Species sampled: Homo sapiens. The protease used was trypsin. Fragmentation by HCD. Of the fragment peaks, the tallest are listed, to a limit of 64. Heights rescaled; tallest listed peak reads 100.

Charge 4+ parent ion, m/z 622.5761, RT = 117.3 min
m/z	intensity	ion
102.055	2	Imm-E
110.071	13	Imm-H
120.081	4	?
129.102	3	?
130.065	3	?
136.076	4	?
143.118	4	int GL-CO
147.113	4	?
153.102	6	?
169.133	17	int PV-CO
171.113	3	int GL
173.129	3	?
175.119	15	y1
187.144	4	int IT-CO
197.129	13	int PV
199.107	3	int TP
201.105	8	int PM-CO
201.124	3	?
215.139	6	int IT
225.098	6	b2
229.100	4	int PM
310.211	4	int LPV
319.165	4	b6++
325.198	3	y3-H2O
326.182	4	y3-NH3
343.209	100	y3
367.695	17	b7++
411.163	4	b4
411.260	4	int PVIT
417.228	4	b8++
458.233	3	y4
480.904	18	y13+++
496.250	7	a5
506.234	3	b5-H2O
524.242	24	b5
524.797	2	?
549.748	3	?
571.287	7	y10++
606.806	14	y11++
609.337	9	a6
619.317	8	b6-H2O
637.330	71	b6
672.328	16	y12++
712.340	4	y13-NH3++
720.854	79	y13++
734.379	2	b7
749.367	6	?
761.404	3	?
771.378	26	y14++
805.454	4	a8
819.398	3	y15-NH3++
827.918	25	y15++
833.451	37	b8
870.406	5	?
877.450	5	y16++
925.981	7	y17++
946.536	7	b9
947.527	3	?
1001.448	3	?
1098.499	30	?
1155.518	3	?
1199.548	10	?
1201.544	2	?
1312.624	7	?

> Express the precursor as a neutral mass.
Take the m/z, subtract 1.00728, multiply what remains by 4, and you get 2486.275 Da.

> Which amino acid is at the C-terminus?
Arginine [R].

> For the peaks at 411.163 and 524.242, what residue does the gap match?
Here the gap is 113.079, a match for leucine or isoleucine (L/I) with its residue mass of 113.084.

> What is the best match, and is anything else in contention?
HSEGLLPVITPMAGNQRVEDPAR
P(correct): 99%

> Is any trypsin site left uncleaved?
1, located after R17.

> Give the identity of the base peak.
The signal at m/z 343.209 corresponds to y3, namely the last 3 residues (PAR), charge 1+.

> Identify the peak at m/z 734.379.
The m/z 734.379 peak is b7, meaning the first 7 residues (HSEGLLP), charge 1+.

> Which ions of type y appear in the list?
y1, y3, y4, y10, y11, y12, y13, y14, y15, y16 and y17.